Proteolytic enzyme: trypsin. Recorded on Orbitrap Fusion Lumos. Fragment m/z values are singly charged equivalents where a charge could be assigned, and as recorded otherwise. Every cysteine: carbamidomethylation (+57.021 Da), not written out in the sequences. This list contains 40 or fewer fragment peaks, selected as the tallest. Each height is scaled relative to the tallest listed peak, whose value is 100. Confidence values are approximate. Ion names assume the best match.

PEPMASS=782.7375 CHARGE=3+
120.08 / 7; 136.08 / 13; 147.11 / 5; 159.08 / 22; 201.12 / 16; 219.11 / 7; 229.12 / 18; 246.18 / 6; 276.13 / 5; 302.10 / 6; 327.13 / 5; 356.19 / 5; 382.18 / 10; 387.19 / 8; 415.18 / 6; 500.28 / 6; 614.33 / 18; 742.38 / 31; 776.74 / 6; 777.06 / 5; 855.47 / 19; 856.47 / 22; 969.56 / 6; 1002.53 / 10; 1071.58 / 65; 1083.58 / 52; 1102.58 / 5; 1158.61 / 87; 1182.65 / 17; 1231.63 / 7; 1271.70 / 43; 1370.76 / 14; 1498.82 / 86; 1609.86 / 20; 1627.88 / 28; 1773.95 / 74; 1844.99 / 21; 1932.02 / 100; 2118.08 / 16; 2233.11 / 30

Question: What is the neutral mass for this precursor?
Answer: The calculation (m/z − 1.00728) × 3 returns 2345.191 Da.

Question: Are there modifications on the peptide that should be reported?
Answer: Yes, this peptide carries deamidation on N3.

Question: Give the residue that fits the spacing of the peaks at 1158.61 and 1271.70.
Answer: The two peaks differ by 113.09; this matches leucine or isoleucine (L/I), residue mass 113.08.

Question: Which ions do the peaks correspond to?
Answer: {"imm(F)": 120.08, "imm(Y)": 136.08, "y1": 147.11, "internal AS": 159.08, "a2": 201.12, "internal AF": 219.11, "b2": 229.12, "y2": 246.18, "internal FQ": 276.13, "internal DN(deam)A": 302.10, "internal QGAV": 356.19, "a4": 387.19, "b4": 415.18, "p-H2O^3+": 776.74, "p-NH3^3+": 777.06, "y9": 1071.58, "y10": 1158.61, "y11": 1271.70, "y12": 1370.76, "y14": 1498.82, "y15-NH3": 1609.86, "y16": 1773.95, "y17": 1844.99, "y18": 1932.02, "y20": 2118.08, "y21": 2233.11}

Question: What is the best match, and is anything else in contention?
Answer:
- LDN(deam)ASAFQGAVISPHYDSLLVK (strong)
- LDNASAFQ(deam)GAVISPHYDSLLVK (very weak)